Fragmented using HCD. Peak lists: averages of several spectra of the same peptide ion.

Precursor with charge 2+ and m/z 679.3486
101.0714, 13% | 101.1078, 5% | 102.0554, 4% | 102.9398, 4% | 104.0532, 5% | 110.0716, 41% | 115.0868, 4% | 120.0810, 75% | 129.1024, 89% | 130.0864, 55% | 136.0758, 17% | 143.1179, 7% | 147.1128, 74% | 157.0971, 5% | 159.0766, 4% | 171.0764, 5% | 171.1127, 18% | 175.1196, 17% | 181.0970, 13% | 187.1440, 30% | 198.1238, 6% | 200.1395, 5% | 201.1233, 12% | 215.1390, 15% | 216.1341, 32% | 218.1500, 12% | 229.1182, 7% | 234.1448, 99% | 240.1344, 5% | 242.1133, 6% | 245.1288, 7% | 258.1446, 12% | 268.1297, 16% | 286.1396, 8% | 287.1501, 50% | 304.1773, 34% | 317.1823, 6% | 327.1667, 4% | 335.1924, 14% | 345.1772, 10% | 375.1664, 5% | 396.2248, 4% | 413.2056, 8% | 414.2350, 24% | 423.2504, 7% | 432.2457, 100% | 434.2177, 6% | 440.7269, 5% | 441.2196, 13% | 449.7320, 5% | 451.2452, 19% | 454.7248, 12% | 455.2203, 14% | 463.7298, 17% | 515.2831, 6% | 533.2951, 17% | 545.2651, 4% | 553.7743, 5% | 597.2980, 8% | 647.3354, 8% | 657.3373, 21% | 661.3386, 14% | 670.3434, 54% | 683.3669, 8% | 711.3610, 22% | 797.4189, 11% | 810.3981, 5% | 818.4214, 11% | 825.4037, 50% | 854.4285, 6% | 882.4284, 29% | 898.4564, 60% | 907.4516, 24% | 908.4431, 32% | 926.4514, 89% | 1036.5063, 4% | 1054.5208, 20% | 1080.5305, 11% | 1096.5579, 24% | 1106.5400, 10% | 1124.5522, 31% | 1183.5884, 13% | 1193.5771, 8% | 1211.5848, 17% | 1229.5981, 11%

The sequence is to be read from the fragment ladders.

In neutral form, the 2+ precursor at m/z 679.3486 has a mass of 1356.683 Da.

Start at 19.018 (water plus a proton) and follow the y series from the C-terminus:
y1 147.1128: +128.0950 = K
y2 234.1448: +87.0320 = S
y3 335.1924: +101.0476 = T
y4 432.2457: +97.0533 = P
y5 533.2951: +101.0494 = T
y6 647.3354: +114.0403 = N
y7 810.3981: +163.0627 = Y
y8 907.4516: +97.0535 = P
y9 1054.5208: +147.0692 = F
End of the y ladder to MH+: 303.17 = tentatively F + R, order unknown

Here is the b series, read from the N-terminus and starting from a proton (1.007):
b2 304.1773: +303.1700 = tentatively F + R, order unknown
b3 451.2452: +147.0679 = F
b5 711.3610: +260.1158 = tentatively L/I + M(+15.99), or P + Y, order unknown
b6 825.4037: +114.0427 = N
b7 926.4514: +101.0477 = T
b9 1124.5522: +198.1008 = tentatively P + T, order unknown
b10 1211.5848: +87.0326 = S
Between the last b ion and the whole peptide (MH+ - H2O): 128.09 = K

So far the sequence reads <gap 303.1700>FPYNTPTSK, with masses in place of the unread parts.

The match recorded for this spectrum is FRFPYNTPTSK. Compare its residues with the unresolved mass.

FR weighs 303.170, for the gap of 303.1700.
Total: 1356.683 Da calculated, 1356.683 Da from the precursor.

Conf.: almost certain
Marked peaks:
  432.2457 y4
  234.1448 y2
  129.1024 y1-H2O
  926.4514 b7
  120.0810 imm(F)
  147.1128 y1
  898.4564 a7
  130.0864 y1-NH3
  670.3434 parent-H2O++
  287.1501 b2-NH3
  825.4037 b6
  304.1773 b2
  908.4431 b7-H2O
  216.1341 y2-H2O
  1124.5522 b9
  1096.5579 a9
  414.2350 y4-H2O
  907.4516 y8
  711.3610 b5
  1054.5208 y9
  451.2452 b3
  463.7298 b7++
  533.2951 y5
  1211.5848 b10
  136.0758 imm(Y)
  268.1297 int(PTS-H2O)
  455.2203 b7-NH3++
  335.1924 y3
  1183.5884 a10
  454.7248 b7-H2O++
  258.1446 y5-H2O++
  797.4189 a6
  1106.5400 b9-H2O
  647.3354 y6
  683.3669 a5
  413.2056 b6++
  1193.5771 b10-H2O
  286.1396 int(PTS)
  245.1288 int(FP)
  423.2504 a3
  515.2831 y5-H2O
  434.2177 b3-NH3
  317.1823 y3-H2O
  553.7743 b9-H2O++
  810.3981 y7
  101.1078 imm(K)
  375.1664 int(PYN)
  1036.5063 y9-H2O